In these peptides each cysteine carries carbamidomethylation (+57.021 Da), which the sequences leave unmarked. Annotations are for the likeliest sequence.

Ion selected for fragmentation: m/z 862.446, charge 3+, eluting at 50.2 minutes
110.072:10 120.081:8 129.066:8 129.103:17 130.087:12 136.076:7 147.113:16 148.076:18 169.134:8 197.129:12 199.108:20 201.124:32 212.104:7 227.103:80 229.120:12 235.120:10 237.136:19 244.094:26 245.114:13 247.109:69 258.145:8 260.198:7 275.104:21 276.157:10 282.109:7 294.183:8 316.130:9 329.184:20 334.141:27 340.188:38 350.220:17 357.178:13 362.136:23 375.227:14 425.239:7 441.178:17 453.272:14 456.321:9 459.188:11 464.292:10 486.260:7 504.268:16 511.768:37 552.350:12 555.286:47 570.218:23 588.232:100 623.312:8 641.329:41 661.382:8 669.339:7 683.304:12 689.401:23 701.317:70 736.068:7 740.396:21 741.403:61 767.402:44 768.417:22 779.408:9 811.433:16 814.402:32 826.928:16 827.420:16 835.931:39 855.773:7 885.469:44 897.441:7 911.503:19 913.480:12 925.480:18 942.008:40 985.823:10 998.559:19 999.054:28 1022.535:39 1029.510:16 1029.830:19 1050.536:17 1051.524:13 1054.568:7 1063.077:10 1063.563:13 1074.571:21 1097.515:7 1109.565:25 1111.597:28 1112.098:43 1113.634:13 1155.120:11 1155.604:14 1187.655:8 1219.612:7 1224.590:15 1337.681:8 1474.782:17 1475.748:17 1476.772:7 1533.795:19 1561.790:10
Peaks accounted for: 147.113: y1 +K | 276.157: y2 +E | 375.227: y3 +V | 504.268: y4 +E | 641.329: y5 +H | 740.396: y6 +V | 811.433: y7 +A | 925.480: y8 +N | 1022.535: y9 +P | 511.768: y9^2 | 1109.565: y10 +S | 555.286: y10^2 | 1224.590: y11 +D | 1337.681: y12 +L | 669.339: y12^2 | 1533.795: y14 +PV | 767.402: y14^2 | 835.931: y15^2 +H | 885.469: y16^2 +V | 942.008: y17^2 +I | 998.559: y18^2 +L | 1063.077: y19^2 +E | 1111.597: y20^2 +P | 741.403: y20^3 | 1155.120: y21^2 +S | 1476.772: b13 | 1155.604: b21^2 | 129.103: y1-H2O | 130.087: y1-NH3 | 258.145: y2-H2O | 486.260: y4-H2O | 623.312: y5-H2O | 826.928: y15-H2O^2 | 827.420: y15-NH3^2 | 1054.568: y19-NH3^2 | 340.188: internal-PEL | 350.220: internal-IVH | 425.239: internal-PVLD | 453.272: internal-PELI | 689.401: internal-PELIVH | 110.072: immonium H | 136.076: immonium Y | 999.054: y18^2+i | 1112.098: y20^2+i
Ranked matches: {"(ac)-AYSPELIVHPVLDSPNAVHEVEK": 0.99}
PTMs: acetylation on the N-terminus
Calculated monoisotopic mass: 2584.3173 Da
Matched intensity: 47%
Bond coverage: 20 of 22
From protein: ATP-dependent (S)-NAD(P)H-hydrate dehydratase (NAXD, Q8IW45)
Observed mass: 2584.316 Da
Residues the ladder does not order: A1-Y2, P10-V11

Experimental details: Organism of origin: Homo sapiens. The proteins were cleaved with trypsin. The spectra were recorded with HCD fragmentation.